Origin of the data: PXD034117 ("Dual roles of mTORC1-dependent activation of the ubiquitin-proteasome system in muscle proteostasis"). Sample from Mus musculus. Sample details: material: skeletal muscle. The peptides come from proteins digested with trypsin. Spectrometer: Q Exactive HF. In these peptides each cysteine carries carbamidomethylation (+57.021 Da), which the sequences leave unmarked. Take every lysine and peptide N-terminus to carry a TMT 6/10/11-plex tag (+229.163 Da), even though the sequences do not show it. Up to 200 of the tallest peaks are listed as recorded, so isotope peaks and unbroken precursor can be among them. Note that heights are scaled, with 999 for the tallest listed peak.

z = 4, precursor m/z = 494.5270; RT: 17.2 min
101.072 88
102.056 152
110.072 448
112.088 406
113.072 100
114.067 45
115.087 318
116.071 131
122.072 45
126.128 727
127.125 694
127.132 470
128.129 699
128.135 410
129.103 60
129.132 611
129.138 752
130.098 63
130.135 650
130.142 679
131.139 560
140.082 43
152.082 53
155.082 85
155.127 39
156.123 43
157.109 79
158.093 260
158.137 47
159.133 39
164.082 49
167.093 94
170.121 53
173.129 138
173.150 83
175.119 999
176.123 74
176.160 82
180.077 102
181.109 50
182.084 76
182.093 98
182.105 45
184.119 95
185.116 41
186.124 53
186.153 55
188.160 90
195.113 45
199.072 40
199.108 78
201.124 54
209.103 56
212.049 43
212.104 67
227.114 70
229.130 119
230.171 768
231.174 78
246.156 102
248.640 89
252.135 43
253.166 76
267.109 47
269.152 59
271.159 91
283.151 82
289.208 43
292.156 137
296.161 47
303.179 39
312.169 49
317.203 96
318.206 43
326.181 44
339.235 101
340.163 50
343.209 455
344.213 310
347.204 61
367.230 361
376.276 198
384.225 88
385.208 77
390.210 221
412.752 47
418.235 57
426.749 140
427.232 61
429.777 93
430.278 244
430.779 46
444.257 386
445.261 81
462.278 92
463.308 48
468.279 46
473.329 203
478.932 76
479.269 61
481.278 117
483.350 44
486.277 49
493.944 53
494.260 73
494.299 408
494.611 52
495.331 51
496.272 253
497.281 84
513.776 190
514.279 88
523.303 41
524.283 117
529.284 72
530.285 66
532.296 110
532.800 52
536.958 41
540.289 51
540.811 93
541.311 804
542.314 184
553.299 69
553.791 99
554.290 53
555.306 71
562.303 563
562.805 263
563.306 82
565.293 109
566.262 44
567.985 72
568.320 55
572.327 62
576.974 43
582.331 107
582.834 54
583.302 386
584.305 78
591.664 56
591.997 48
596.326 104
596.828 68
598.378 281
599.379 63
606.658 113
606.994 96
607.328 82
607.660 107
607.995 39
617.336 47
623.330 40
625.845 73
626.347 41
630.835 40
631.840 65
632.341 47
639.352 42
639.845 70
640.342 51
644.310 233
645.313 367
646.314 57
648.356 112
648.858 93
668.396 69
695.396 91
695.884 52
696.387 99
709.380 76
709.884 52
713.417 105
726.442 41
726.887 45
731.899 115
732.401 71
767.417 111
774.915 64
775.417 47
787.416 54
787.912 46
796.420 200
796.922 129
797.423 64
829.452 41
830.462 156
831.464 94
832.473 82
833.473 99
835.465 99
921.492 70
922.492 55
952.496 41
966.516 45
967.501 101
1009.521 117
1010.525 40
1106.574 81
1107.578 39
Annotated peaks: [(175.119, "y1"), (246.156, "y2"), (347.204, "y3"), (444.257, "y4"), (541.311, "y5"), (271.159, "y5 2+"), (513.776, "y10 2+"), (562.303, "y11 2+"), (536.958, "y15 3+"), (367.230, "b1"), (184.119, "b1 2+"), (496.272, "b2"), (248.640, "b2 2+"), (583.302, "b3"), (292.156, "b3 2+"), (696.387, "b4"), (426.749, "b5 2+"), (532.296, "b8 2+"), (596.326, "b9 2+"), (639.845, "b10 2+"), (478.932, "b11 3+"), (157.109, "y1-H2O"), (158.093, "y1-NH3"), (229.130, "y2-NH3"), (523.303, "y5-H2O"), (524.283, "y5-NH3"), (767.417, "y7-NH3"), (952.496, "y9-NH3"), (1009.521, "y10-NH3"), (1106.574, "y11-NH3"), (553.299, "y11-H2O 2+"), (553.791, "y11-NH3 2+"), (631.840, "y12-NH3 2+"), (731.899, "y14-NH3 2+"), (796.420, "y15-NH3 2+"), (565.293, "b3-H2O"), (283.151, "b3-H2O 2+"), (835.465, "b5-NH3"), (418.235, "b5-NH3 2+"), (630.835, "b10-H2O 2+"), (709.380, "b11-NH3 2+"), (339.235, "a1"), (468.279, "a2"), (555.306, "a3"), (668.396, "a4"), (155.082, "internal PG"), (173.129, "internal SL-CO"), (195.113, "internal PP"), (199.108, "internal PT"), (201.124, "internal SL"), (212.104, "internal PGG"), (296.161, "internal PPT"), (340.163, "internal PGGQ"), (101.072, "imm(Q)"), (102.056, "imm(E)"), (110.072, "imm(H)"), (112.088, "imm(R-NH3)"), (230.171, "intact tag"), (126.128, "reporter ion"), (127.125, "reporter ion"), (127.132, "reporter ion"), (128.129, "reporter ion"), (128.135, "reporter ion"), (129.132, "reporter ion"), (129.138, "reporter ion"), (130.135, "reporter ion"), (130.142, "reporter ion"), (131.139, "reporter ion"), (176.123, "y1 iso1"), (231.174, "intact tag iso1"), (445.261, "y4 iso1"), (479.269, "b11 3+ iso1"), (514.279, "y10 2+ iso1"), (532.800, "b8 2+ iso1"), (542.314, "y5 iso1"), (554.290, "y11-NH3 2+ iso1"), (562.805, "y11 2+ iso1"), (563.306, "y11 2+ iso2"), (584.305, "b3 iso1"), (596.828, "b9 2+ iso1"), (632.341, "y12-NH3 2+ iso1"), (640.342, "b10 2+ iso1"), (709.884, "b11-NH3 2+ iso1"), (732.401, "y14-NH3 2+ iso1"), (796.922, "y15-NH3 2+ iso1"), (797.423, "y15-NH3 2+ iso2"), (1010.525, "y10-NH3 iso1"), (1107.578, "y11-NH3 iso1")]
Leading candidate: HESLRPGGQSRPPTAR
Confidence: very strong, 99%
Modified residues: only the fixed ones; Molecular formula: C80[13C]4H140N29[15N]O25; Calculated monoisotopic mass: 1974.0710 Da; Precursor error: +4.0 ppm; Matched intensity: 64%; Bonds covered: 14 of 15; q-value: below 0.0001; Organism: Mus musculus; Observed mass: 1974.079 Da; Stretches of unproven order: none